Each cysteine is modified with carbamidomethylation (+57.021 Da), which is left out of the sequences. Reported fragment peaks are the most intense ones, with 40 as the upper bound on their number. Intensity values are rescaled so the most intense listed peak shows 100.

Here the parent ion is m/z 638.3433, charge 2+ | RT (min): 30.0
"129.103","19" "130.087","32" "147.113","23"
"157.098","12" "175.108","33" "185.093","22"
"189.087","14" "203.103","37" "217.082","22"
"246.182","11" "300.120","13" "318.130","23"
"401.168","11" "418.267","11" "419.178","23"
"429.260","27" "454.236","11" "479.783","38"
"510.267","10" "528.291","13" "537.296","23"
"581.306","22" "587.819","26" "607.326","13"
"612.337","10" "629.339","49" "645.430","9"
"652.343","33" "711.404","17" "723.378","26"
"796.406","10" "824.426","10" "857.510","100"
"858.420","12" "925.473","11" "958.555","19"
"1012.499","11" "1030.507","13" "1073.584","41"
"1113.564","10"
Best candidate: TTDTPDKVATVK, very high, 99%
Elemental formula: C54H94N14O21
Precursor mass error: +0.2 ppm
Share of listed intensity explained: 79%
Backbone bonds with an ion: 8 of 11
Annotated peaks: {"129.103": "y1-H2O", "130.087": "y1-NH3", "147.113": "y1", "175.108": "a2", "185.093": "b2-H2O", "189.087": "int(TD-CO)", "203.103": "b2", "217.082": "int(TD)", "246.182": "y2", "300.120": "b3-H2O", "318.130": "b3", "401.168": "b4-H2O", "418.267": "y4", "419.178": "b4", "429.260": "y8++", "479.783": "y9++", "528.291": "y10-H2O++", "537.296": "y10++", "587.819": "y11++", "612.337": "int(PDKVAT)", "629.339": "precursor-H2O++", "645.430": "y6", "857.510": "y8", "858.420": "b8", "958.555": "y9", "1012.499": "b10-H2O", "1030.507": "b10", "1073.584": "y10"}

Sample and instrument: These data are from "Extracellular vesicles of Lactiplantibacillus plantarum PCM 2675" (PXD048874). Experimental condition: organism: Lactiplantibacillus plantarum; strain: PCM 2675; material: extracellular vesicles; medium: MRS agar. Enzymatic digestion was performed using trypsin. Instrument for these spectra: Q Exactive HF.